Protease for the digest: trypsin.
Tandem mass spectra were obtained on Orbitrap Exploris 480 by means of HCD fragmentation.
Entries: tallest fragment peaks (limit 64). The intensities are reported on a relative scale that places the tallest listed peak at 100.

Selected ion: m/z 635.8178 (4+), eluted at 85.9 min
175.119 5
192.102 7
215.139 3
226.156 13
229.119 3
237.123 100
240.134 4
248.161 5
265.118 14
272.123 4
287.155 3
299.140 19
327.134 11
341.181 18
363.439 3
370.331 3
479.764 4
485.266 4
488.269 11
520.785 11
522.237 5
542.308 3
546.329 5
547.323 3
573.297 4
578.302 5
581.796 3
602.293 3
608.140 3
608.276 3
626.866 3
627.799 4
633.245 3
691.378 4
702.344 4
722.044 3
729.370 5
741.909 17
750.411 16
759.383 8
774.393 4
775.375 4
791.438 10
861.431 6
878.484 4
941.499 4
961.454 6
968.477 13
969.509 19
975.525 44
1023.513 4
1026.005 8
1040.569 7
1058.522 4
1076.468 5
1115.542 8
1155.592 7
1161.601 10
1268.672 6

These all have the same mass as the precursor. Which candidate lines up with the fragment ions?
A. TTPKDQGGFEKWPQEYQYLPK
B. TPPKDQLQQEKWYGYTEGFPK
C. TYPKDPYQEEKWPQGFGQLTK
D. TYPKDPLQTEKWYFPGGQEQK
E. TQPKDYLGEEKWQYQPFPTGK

TYPKDPYQEEKWPQGFGQLTK, option C.

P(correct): 0.99
Explained peaks: 248.161 (y2), 546.329 (y5), 750.411 (y7), 878.484 (y8), 975.525 (y9), 488.269 (y9++), 1161.601 (y10), 774.393 (y13++), 968.477 (y16++), 1026.005 (y17++), 759.383 (y19+++), 265.118 (b2), 702.344 (b6), 861.431 (y8-NH3), 237.123 (a2), 215.139 (internal LT), 226.156 (internal PK), 341.181 (internal PKD)